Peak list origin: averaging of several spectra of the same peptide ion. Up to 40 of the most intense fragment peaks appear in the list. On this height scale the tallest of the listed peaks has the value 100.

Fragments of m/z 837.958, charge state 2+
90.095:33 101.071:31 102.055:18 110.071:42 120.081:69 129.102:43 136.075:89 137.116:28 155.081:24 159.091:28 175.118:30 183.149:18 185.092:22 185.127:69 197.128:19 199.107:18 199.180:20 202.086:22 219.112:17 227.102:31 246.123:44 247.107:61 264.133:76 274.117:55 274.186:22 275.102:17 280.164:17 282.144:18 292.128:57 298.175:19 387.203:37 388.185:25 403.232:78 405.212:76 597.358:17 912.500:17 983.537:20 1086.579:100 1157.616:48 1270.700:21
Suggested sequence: QYLIAPSILSADFAR[Label:13C(6)15N(4)] (90%)
Chemical formula: C71[13C]6H121N15[15N]4O22
From protein: Ribulose-phosphate 3-epimerase (rpe, P0AG07)
Location: 3-17
Organism: Escherichia coli
Residues the ladder does not order: Q1-Y2, I4-D12, F13-A14
Annotated peaks: 136.08: Y immonium, 403.23: y3, 405.21: b3, 264.13: a2, 120.08: F immonium, 185.13: y1, 292.13: b2, 274.12: b2-H2O, 387.20: b3-H2O, 101.07: a1, 388.19: b3-NH3, 185.09: int PS, 1270.70: y12, 298.18: int PSI, 219.11: int FA, 275.10: b2-NH3, 280.16: int PSI-H2O

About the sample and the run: Taxon: Escherichia coli. Fragmentation technique: HCD.